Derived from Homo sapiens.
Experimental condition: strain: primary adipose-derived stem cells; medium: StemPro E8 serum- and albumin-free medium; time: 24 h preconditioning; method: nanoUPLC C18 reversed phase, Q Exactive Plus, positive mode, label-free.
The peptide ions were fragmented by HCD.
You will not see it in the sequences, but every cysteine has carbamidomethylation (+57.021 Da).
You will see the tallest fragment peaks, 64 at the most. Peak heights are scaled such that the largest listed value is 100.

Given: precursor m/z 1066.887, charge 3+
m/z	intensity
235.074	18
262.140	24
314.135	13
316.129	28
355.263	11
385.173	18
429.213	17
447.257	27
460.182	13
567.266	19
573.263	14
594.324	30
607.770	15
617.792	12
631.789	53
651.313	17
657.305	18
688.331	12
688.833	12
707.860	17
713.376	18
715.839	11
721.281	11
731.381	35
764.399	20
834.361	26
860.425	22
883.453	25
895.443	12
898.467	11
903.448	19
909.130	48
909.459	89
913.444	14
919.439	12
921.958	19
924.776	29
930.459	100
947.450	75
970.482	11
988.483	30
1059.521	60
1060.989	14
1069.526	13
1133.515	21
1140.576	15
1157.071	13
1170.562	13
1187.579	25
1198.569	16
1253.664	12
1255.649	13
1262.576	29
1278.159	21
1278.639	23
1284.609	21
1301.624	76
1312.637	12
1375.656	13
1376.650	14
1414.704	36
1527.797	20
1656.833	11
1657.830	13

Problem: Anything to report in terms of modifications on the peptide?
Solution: Nope.

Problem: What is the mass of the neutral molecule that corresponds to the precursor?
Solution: 3197.639 Da, obtained as 3 × (m/z − 1.00728).

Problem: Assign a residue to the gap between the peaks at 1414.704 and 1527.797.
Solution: Gap 113.093: leucine or isoleucine (L/I), residue mass 113.084.

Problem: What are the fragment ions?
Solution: y2 at 262.140, y4 at 447.257, y5 at 594.324, y6 at 731.381, y7 at 860.425, y8 at 988.483, y9 at 1059.521, y10 at 1187.579, y11 at 1301.624, y11++ at 651.313, y12 at 1414.704, y12++ at 707.860, y13 at 1527.797, y13++ at 764.399, y14 at 1656.833, y15++ at 921.958, y19++ at 1157.071, y22++ at 1278.159, y6-H2O at 713.376, y8-H2O at 970.482, y10-NH3 at 1170.562, y15-NH3++ at 913.444, IWE internal at 429.213, y14 M+1 at 1657.830

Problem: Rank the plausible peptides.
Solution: VVARSMGGKEDLIWELLNQAQEHFGKDK
Est. probability: 99%

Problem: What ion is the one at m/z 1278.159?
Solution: For m/z 1278.159, the assignment is y22++: the last 22 residues (GGKEDLIWELLNQAQEHFGKDK), charge 2+.

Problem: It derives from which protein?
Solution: Serotransferrin (TF, P02787), residues 270 to 297.

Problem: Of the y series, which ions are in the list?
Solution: y2, y4, y5, y6, y7, y8, y9, y10, y11, y12, y13, y14, y15, y19 and y22.